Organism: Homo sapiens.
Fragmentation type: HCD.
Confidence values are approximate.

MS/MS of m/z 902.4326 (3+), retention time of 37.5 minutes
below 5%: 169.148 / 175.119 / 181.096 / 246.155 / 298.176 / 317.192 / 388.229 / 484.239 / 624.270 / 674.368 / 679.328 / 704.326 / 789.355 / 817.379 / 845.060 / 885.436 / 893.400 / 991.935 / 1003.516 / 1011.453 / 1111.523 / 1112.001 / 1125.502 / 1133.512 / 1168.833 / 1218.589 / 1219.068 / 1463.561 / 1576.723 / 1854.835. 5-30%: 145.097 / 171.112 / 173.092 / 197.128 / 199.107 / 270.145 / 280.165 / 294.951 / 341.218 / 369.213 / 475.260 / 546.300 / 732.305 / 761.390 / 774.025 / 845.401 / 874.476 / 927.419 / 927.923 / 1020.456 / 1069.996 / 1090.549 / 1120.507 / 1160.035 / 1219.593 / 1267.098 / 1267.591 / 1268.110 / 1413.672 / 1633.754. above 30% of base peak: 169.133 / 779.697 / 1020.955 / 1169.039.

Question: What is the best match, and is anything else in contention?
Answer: TAPVPTVGEGYGYGHESELSQASAAAR
Confidence: 99%

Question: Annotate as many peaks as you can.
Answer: 175.119 -> y1, 246.155 -> y2, 317.192 -> y3, 388.229 -> y4, 475.260 -> y5, 546.300 -> y6, 761.390 -> y8, 874.476 -> y9, 1003.516 -> y10, 1090.549 -> y11, 1219.593 -> y12, 1413.672 -> y14, 1576.723 -> y15, 1633.754 -> y16, 817.379 -> y16++, 927.419 -> y18++, 991.935 -> y19++, 1020.456 -> y20++, 1069.996 -> y21++, 1120.507 -> y22++, 1169.039 -> y23++, 1267.098 -> y25++, 173.092 -> b2, 270.145 -> b3, 369.213 -> b4, 1011.453 -> y20-H2O++, 1112.001 -> y22-NH3++, 1160.035 -> y23-H2O++, 145.097 -> a2, 341.218 -> a4, 169.133 -> internal-PV-CO, 171.112 -> internal-PT-CO, 181.096 -> internal-PT-H2O, 197.128 -> internal-PV, 199.107 -> internal-PT, 280.165 -> internal-VPT-H2O, 298.176 -> internal-VPT, 484.239 -> internal-PTVGE, 927.923 -> y18++ iso1, 1020.955 -> y20++ iso1, 1267.591 -> y25++ iso1

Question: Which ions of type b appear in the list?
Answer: b2, b3 and b4.

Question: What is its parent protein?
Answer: RNA-binding protein 4 (RBM4, Q9BWF3), residues 315 to 341.

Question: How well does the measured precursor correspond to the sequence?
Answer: The calculated m/z equals 902.4316; accordingly, the error equals +1.1 ppm.

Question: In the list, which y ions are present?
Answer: y1, y2, y3, y4, y5, y6, y8, y9, y10, y11, y12, y14, y15, y16, y18, y19, y20, y21, y22, y23 and y25.